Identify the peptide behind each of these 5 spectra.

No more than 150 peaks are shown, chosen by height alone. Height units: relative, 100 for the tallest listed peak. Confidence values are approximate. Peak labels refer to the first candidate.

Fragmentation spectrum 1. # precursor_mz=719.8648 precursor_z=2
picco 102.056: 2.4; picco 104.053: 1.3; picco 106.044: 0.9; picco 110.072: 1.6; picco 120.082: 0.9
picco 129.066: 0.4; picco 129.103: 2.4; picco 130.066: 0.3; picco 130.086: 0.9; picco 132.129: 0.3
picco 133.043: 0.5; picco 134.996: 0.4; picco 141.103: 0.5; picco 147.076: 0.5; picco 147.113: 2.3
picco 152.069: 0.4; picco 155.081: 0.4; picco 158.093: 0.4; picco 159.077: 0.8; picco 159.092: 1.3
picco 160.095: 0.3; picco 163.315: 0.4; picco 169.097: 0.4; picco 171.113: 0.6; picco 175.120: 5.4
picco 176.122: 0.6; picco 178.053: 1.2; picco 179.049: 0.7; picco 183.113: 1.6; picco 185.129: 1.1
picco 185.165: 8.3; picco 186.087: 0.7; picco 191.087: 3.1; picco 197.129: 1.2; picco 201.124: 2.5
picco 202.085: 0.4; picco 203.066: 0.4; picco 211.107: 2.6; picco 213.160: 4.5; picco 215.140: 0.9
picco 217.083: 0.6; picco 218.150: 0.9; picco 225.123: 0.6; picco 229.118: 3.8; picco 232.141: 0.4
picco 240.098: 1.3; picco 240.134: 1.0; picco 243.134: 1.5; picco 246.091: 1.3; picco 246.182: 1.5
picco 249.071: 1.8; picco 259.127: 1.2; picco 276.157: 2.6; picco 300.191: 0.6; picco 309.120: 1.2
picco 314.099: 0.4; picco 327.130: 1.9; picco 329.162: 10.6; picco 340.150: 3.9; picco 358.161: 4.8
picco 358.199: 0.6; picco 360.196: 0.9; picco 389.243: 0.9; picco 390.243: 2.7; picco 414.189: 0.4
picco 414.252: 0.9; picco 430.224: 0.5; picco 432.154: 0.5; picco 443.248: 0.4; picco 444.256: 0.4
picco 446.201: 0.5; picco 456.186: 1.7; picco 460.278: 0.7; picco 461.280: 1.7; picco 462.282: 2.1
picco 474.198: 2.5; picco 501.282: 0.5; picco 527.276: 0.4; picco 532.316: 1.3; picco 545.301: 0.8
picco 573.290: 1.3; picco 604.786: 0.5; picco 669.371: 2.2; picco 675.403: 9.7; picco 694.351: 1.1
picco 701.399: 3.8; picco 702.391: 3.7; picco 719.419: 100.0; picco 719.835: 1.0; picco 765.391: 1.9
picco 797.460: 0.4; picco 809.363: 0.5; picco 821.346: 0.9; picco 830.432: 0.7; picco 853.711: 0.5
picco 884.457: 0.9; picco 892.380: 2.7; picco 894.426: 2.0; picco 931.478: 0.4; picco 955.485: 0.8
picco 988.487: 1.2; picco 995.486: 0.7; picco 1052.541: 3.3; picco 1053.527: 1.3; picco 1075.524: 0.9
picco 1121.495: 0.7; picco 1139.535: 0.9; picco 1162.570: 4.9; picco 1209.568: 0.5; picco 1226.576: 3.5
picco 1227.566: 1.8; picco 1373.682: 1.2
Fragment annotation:
mz,ion
175.120,y_1 +R
694.351,y_6
765.391,y_7 +A
894.426,y_8 +E
995.486,y_9 +T
1139.535,y_11 +SG
1226.576,y_12 +S
213.160,b_2 +LV
300.191,b_3 +S
545.301,b_6 +SGT
158.093,y_1-NH3
701.399,y_7-CH4SO
830.432,y_8-CH4SO
1162.570,y_12-CH4SO
604.786,y_12-H2O²⁺
527.276,b_6-H2O
185.165,a_2
102.056,immonium E
104.053,immonium M
176.122,y_1+i
Call: LVSSGTEATM[+15.9949]SAIR (almost certain, 99%)
Modifications: oxidation on M10
Precursor error: +1.2 ppm

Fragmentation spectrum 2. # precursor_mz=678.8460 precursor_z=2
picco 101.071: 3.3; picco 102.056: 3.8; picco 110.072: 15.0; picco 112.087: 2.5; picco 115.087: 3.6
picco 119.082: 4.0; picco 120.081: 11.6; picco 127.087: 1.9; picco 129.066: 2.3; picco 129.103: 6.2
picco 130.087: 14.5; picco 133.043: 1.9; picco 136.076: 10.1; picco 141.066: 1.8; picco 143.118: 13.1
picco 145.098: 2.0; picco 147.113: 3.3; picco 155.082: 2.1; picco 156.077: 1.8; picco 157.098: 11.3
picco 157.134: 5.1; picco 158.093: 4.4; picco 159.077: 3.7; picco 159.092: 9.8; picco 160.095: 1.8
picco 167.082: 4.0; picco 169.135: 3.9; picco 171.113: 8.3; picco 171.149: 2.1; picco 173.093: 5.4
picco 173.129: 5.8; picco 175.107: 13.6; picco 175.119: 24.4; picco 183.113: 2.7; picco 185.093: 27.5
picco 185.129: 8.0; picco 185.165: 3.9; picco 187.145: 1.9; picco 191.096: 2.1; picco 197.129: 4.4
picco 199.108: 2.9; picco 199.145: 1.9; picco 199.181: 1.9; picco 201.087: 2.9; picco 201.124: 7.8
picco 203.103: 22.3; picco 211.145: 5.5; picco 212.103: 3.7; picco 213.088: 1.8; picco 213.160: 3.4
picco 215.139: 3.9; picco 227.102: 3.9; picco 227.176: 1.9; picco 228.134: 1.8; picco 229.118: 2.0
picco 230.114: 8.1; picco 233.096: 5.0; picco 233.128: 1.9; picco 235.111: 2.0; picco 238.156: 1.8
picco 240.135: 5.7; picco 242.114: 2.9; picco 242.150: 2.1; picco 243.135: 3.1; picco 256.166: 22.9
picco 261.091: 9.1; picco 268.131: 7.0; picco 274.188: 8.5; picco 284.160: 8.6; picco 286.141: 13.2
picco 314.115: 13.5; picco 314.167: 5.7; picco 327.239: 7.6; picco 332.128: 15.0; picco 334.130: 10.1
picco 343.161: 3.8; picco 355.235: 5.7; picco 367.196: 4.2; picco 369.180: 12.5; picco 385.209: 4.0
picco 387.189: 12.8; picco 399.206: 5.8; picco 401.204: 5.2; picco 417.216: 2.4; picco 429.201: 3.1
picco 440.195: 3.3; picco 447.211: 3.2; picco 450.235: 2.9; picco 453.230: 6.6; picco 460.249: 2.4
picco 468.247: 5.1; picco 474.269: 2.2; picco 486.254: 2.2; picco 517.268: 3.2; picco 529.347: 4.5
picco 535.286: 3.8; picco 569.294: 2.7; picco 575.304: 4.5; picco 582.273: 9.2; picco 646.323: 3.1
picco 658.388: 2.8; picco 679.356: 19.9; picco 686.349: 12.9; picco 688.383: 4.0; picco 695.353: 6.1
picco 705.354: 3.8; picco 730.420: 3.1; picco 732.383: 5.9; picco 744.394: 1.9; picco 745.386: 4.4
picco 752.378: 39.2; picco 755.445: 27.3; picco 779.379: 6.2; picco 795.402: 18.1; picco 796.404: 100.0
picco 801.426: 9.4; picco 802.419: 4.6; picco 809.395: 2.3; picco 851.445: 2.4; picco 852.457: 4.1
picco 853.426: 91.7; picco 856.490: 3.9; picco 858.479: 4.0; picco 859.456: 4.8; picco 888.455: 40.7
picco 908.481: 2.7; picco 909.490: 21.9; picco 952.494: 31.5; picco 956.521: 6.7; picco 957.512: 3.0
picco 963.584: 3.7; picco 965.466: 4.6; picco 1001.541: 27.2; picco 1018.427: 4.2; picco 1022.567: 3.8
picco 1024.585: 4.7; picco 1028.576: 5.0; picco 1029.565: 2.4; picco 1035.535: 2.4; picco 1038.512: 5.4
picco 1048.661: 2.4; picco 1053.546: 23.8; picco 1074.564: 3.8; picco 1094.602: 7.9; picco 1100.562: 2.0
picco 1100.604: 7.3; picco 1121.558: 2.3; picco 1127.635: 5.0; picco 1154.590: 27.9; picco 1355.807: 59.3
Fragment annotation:
mz,ion
175.119,y_1 +R
453.230,y_3 +MF
582.273,y_4 +E
695.353,y_5 +I
752.378,y_6 +G
853.426,y_7 +T
952.494,y_8 +V
1053.546,y_9 +T
1154.590,y_10 +T
203.103,b_2 +TT
158.093,y_1-NH3
1035.535,y_9-H2O
185.093,b_2-H2O
286.141,b_3-H2O
387.189,b_4-H2O
486.254,b_5-H2O
175.107,a_2
401.204,internal TGIE
102.056,immonium E
112.087,immonium R-NH3
120.081,immonium F
Call: TTTTVTGIEMFR (almost certain, 99%)
Modifications: none
Precursor error: +1.4 ppm

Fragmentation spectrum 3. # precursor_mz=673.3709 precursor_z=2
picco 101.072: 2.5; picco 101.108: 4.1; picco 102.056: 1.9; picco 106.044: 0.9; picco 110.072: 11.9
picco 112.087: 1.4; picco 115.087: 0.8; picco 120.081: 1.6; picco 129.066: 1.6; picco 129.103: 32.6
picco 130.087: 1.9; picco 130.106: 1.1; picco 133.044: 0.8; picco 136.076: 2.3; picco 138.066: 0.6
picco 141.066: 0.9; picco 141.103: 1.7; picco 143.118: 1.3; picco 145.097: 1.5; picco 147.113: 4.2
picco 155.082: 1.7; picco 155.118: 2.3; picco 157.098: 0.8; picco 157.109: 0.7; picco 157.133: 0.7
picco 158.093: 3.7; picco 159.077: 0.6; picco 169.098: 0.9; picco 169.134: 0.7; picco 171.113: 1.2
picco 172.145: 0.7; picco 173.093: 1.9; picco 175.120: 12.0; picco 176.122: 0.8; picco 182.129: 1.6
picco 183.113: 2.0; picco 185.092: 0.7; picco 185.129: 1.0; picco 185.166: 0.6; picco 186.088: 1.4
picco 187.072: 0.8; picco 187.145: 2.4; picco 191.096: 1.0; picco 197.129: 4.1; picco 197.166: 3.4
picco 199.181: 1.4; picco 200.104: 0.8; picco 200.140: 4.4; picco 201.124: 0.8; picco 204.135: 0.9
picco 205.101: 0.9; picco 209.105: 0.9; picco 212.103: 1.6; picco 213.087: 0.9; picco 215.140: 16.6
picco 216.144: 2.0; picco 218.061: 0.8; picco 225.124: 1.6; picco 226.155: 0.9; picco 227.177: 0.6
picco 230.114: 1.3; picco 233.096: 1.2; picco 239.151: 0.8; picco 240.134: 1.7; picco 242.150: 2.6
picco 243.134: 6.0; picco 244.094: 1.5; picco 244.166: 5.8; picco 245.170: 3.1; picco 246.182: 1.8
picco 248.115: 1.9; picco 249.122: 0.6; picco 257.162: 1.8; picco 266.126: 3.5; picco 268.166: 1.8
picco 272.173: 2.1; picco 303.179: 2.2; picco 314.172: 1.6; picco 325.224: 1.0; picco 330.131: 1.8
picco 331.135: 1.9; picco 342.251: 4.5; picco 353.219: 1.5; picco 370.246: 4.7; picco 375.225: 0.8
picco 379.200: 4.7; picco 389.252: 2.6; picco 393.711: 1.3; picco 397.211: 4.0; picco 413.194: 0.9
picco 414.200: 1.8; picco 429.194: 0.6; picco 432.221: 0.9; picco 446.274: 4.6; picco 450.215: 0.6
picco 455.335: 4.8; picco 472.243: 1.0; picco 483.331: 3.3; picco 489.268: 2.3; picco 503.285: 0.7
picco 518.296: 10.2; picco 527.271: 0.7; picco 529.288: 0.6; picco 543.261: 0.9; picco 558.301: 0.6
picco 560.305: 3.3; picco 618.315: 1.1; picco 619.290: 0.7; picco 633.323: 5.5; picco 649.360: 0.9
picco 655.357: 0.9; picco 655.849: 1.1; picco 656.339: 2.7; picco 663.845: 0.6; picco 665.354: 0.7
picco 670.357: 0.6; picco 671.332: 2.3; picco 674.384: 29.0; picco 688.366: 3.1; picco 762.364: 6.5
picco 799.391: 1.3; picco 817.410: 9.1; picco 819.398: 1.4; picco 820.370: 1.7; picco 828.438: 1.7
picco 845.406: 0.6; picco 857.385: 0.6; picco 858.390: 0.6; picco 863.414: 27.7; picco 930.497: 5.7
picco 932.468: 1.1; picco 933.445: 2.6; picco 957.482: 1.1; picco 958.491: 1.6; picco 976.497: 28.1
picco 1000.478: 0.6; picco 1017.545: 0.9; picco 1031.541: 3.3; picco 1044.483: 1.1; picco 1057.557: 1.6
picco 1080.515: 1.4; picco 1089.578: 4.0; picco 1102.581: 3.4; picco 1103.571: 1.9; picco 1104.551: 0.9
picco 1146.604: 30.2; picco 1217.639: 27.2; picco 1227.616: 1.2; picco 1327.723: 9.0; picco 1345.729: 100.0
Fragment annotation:
mz,ion
175.120,y_1 +R
389.252,y_3 +LT
518.296,y_4 +E
633.323,y_5 +D
762.364,y_6 +E
863.414,y_7 +T
976.497,y_8 +L
1089.578,y_9 +L
1146.604,y_10 +G
1217.639,y_11 +A
200.140,b_2 +KA
257.162,b_3 +G
370.246,b_4 +L
483.331,b_5 +L
157.109,y_1-H2O
158.093,y_1-NH3
845.406,y_7-H2O
958.491,y_8-H2O
182.129,b_2-H2O
183.113,b_2-NH3
239.151,b_3-H2O
240.134,b_3-NH3
353.219,b_4-NH3
101.108,a_1
172.145,a_2
342.251,a_4
455.335,a_5
1345.729,parent
242.150,internal AGL
102.056,immonium E
112.087,immonium R-NH3
176.122,y_1+i
Call: KAGLLTEDELTR (almost certain, 99%)
Modifications: none
Precursor error: +1.7 ppm

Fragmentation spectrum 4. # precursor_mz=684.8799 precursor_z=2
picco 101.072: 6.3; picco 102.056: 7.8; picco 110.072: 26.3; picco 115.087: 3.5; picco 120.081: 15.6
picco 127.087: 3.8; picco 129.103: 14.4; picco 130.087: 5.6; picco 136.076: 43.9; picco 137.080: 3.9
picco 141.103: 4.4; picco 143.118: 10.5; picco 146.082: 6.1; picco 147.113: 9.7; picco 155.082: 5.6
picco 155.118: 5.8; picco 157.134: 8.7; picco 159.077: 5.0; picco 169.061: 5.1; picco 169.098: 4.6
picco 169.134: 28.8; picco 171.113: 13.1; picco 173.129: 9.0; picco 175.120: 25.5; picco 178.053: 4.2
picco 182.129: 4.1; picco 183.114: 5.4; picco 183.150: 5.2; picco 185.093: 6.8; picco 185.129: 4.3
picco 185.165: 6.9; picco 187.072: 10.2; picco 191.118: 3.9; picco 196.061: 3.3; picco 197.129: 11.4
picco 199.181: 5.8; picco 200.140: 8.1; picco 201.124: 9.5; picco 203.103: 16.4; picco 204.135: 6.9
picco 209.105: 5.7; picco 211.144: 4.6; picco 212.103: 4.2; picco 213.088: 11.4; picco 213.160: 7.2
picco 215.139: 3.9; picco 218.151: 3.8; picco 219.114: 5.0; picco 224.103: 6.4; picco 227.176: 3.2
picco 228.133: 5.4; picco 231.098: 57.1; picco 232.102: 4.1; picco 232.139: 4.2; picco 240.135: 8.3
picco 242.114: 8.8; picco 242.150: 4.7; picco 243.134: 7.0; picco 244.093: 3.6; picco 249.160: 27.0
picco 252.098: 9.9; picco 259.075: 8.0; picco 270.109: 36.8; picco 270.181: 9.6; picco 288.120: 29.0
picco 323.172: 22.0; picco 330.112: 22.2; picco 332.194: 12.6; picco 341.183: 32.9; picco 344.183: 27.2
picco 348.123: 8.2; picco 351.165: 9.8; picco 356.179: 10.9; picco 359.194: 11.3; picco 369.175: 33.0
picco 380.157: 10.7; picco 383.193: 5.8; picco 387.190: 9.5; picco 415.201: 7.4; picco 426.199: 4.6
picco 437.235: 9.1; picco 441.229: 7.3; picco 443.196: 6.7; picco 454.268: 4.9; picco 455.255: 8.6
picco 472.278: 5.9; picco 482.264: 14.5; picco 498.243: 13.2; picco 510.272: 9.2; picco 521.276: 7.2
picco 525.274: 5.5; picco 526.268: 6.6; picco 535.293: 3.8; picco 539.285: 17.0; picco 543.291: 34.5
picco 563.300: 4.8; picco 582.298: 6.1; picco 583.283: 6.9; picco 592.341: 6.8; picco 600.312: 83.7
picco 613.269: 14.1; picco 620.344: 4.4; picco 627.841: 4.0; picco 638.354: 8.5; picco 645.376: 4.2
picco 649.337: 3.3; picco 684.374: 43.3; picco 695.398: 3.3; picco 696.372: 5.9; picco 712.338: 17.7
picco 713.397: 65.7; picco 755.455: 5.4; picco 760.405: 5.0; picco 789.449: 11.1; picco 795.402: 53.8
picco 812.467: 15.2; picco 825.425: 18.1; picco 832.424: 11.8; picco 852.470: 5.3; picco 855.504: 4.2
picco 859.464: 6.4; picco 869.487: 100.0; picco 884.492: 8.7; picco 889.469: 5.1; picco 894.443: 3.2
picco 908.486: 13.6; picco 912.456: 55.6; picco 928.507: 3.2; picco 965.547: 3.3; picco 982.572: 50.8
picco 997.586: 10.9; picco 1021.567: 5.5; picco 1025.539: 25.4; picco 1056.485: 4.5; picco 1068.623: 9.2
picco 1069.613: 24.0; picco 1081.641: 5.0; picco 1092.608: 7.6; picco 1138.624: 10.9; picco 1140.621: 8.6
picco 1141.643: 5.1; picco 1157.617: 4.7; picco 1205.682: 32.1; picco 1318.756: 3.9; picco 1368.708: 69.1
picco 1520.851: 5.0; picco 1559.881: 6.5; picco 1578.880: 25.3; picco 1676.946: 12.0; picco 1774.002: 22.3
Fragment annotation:
mz,ion
147.113,y_1 +K
204.135,y_2 +G
332.194,y_4 +GA
543.291,y_6 +PN
600.312,y_7 +G
713.397,y_8 +L
812.467,y_9 +V
869.487,y_10 +G
982.572,y_11 +L
1081.641,y_12 +V
187.072,b_2 +EG
288.120,b_3 +T
387.190,b_4 +V
129.103,y_1-H2O
130.087,y_1-NH3
526.268,y_6-NH3
583.283,y_7-NH3
696.372,y_8-NH3
965.547,y_11-NH3
169.061,b_2-H2O
270.109,b_3-H2O
369.175,b_4-H2O
482.264,b_5-H2O
539.285,b_6-H2O
638.354,b_7-H2O
102.056,a_1
159.077,a_2
359.194,a_4
270.181,internal VLG
Call: EGTVLGVLGPNGAGK (almost certain, 99%)
Modifications: none
Precursor error: +3.2 ppm

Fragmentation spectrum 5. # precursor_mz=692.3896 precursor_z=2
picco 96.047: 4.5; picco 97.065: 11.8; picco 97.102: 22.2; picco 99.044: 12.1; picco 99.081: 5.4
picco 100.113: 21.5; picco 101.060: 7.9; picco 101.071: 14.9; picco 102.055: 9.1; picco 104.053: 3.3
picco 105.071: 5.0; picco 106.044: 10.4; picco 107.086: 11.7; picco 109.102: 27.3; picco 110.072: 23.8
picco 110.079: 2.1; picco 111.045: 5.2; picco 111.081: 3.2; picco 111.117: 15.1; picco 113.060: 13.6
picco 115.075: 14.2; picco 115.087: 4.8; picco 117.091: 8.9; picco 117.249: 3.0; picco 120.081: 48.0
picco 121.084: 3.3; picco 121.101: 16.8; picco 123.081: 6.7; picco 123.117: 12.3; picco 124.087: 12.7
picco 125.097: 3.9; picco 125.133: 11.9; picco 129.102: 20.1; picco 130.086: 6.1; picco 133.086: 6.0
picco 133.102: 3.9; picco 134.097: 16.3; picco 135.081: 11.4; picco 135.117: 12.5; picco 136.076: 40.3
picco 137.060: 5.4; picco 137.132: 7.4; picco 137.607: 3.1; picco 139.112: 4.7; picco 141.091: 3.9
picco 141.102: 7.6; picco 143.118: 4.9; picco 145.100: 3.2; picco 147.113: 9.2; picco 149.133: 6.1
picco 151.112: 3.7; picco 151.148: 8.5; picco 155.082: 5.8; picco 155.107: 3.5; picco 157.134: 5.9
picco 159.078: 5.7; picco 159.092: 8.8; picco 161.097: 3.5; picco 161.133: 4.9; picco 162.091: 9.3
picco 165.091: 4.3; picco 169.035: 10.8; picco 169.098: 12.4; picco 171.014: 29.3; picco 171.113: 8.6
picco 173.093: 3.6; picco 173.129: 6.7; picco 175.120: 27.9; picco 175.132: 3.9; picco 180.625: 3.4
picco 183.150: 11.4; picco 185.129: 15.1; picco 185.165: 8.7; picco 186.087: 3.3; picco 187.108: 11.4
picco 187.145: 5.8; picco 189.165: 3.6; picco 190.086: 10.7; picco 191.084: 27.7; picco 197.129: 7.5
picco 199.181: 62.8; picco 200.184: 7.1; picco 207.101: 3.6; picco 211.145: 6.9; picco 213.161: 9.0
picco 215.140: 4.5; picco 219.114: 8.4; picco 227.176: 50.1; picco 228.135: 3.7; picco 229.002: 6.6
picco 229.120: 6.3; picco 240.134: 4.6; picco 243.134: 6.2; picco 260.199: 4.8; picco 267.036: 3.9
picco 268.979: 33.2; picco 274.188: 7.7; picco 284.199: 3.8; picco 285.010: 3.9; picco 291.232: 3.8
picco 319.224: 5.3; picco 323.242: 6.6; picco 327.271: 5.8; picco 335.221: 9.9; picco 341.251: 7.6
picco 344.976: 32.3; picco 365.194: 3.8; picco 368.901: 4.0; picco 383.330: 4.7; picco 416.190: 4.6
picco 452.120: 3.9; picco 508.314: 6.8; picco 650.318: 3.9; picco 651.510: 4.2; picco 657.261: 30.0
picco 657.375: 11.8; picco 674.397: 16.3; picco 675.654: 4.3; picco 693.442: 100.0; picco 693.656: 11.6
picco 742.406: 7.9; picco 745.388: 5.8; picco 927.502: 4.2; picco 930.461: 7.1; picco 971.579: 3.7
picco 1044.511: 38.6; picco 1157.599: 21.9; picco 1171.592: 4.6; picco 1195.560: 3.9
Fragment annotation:
mz,ion
147.113,y_1 +K
260.199,y_2 +L
508.314,y_4 +TF
742.406,y_6 +AY
930.461,y_8 +GM
1044.511,y_10 +GG
1157.599,y_11 +I
227.176,b_2 +LL
129.102,y_1-H2O
130.086,y_1-NH3
199.181,a_2
228.135,internal IGG
284.199,internal LIG
104.053,immonium M
120.081,immonium F
136.076,immonium Y
121.084,immonium F+i
200.184,a_2+i
Call: LLIGGGMAYTFLK (almost certain, 99%)
Modifications: none
Precursor error: +1.0 ppm

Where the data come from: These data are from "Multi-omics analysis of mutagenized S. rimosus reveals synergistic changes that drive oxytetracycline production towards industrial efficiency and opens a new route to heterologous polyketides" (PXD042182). Sample from Streptomyces rimosus subsp. rimosus. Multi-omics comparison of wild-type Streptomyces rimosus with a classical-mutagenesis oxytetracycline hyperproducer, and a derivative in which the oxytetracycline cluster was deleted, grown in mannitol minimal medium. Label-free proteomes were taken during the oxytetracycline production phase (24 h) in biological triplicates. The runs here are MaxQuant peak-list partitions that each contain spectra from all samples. Enzyme used for proteolysis: trypsin. The mass spectrometer was Q Exactive HF. Where isotope peaks gave a fragment's charge, it was converted to its singly charged m/z.